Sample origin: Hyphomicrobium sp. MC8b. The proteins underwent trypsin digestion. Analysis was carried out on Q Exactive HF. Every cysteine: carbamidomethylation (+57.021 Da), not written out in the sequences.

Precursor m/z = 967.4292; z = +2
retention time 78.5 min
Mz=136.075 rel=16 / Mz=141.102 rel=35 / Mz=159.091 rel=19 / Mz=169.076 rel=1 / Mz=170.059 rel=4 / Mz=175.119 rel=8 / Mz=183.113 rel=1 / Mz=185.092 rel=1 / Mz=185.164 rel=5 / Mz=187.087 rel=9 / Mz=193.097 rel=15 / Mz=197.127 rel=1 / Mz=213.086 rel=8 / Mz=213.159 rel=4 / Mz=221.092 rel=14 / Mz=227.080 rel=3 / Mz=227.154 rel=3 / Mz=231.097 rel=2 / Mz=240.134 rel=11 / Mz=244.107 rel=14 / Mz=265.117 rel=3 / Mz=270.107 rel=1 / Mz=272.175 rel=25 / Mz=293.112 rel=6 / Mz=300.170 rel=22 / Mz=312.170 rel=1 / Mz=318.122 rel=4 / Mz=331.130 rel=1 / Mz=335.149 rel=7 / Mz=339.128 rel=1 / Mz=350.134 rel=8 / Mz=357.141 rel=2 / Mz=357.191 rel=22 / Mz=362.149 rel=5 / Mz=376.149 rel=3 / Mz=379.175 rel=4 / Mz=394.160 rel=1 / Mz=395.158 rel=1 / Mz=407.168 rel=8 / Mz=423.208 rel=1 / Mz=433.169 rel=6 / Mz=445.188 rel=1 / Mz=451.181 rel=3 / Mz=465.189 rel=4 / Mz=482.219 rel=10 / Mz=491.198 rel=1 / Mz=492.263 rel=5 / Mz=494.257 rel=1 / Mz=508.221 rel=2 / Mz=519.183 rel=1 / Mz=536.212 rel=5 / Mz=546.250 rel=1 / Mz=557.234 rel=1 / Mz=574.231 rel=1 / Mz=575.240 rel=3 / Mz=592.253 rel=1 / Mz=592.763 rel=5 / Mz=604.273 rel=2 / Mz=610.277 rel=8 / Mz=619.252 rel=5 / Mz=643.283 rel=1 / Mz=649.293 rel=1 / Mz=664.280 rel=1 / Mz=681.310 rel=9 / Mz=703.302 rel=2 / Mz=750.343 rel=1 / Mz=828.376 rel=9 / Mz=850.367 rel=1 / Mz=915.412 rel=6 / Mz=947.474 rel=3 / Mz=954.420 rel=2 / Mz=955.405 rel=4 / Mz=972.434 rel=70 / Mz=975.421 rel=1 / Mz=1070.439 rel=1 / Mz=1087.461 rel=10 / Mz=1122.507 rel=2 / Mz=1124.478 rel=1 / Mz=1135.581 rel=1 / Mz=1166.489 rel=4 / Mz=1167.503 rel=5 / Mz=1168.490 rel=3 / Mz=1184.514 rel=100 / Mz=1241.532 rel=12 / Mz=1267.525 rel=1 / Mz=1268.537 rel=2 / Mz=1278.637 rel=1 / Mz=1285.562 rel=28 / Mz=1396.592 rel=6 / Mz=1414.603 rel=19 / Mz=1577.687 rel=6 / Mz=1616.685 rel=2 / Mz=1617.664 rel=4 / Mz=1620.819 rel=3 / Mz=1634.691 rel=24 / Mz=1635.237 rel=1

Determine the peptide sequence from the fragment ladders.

The precursor at m/z 967.4292, charge 2+, has a neutral mass of 1932.844 Da.

y ions read from the C-terminal end; the starting point is water plus a proton (19.018):
y1 175.119: +156.101 = R
y2 335.149: +160.030 = C(+57.02)
y3 482.219: +147.070 = F
y4 610.277: +128.058 = Q
y5 681.310: +71.033 = A
y6 828.376: +147.066 = F
y7 915.412: +87.036 = S
y8 972.434: +57.022 = G
y9 1087.461: +115.027 = D
y10 1184.514: +97.053 = P
y11 1285.562: +101.048 = T
y12 1414.603: +129.041 = E
y14 1634.691: +220.088 = a gap (could be G + Y, in either order)
Spacing between the final y ion and MH+: 299.16 = a gap (could be L/I + W, in either order)

b ladder from the N-terminus, baseline proton = 1.007:
b2 300.170: +299.163 = a gap (could be L/I + W, in either order)
b3 357.191: +57.021 = G
b5 649.293: +292.102 = a gap (could be E + Y, in either order)
b6 750.343: +101.050 = T

b 357.191 plus y 1414.603 differs from the neutral mass plus two protons by 163.06 = Y

These singly charged ions give only part of the sequence: [gap 299.163]GYETPDGSFAQFCR.

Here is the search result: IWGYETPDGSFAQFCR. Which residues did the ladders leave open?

IW weighs 299.163, for the gap of 299.163.
Its calculated mass is 1932.846 Da, and the precursor gives 1932.844.

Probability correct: 99%
Fragment annotation: y10 at 1184.514; y8 at 972.434; y11 at 1285.562; a2 at 272.175; y14 at 1634.691; b2 at 300.170; b3 at 357.191; immonium W at 159.091; y12 at 1414.603; immonium Y at 136.075; internal-GY-CO at 193.097; internal-GY at 221.092; internal-WG at 244.107; y3 at 482.219; y9 at 1087.461; y5 at 681.310; y6 at 828.376; internal-WGY at 407.168; y1 at 175.119; internal-GYE at 350.134; internal-PD at 213.086; y4 at 610.277; y2 at 335.149; internal-YE at 293.112; y12-H2O at 1396.592; y7 at 915.412; internal-WGYE at 536.212; y10++ at 592.763; y3-NH3 at 465.189; y2-NH3 at 318.122; y10-H2O at 1166.489; y8-NH3 at 955.405; y14-NH3 at 1617.664; internal-GYET at 451.181; internal-YE-CO at 265.117; internal-YET-H2O at 376.149; y8-H2O at 954.420; y14-H2O at 1616.685; y11-NH3 at 1268.537; internal-PDGS at 357.141; internal-ET at 231.097; internal-YET at 394.160; internal-PDG at 270.107; y11++ at 643.283; y9-NH3 at 1070.439; b5 at 649.293; y5-NH3 at 664.280; internal-PD-CO at 185.092; b6 at 750.343